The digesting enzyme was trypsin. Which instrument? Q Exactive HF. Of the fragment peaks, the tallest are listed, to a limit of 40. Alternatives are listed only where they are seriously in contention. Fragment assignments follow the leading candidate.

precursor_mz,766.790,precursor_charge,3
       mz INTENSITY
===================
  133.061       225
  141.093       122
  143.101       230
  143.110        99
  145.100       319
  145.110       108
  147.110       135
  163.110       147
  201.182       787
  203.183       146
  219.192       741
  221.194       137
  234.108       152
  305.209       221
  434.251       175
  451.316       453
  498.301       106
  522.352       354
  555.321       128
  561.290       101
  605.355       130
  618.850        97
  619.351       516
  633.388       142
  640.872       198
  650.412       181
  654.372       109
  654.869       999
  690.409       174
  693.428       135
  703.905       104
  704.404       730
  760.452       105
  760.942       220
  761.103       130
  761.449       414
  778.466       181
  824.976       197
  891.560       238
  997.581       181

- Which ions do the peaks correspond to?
    451.316 y1 +K(itraq8)
  522.352 y2 +A
  650.412 y3 +Q
  778.466 y4 +Q
  891.560 y5 +L
  434.251 b1 +(itraq8)-E
  498.301 b3++ +K(itraq8)E
  555.321 b4++ +N
  619.351 b5++ +Q
  654.869 b6++ +A
  704.404 b7++ +V
  760.942 b8++ +L
  824.976 b9++ +Q
  633.388 y3-NH3
  761.449 y4-NH3
  305.209 cleaved tag

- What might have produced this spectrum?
  (itraq8)-EK(itraq8)ENQAVLQQAK(itraq8) (prob. 99%)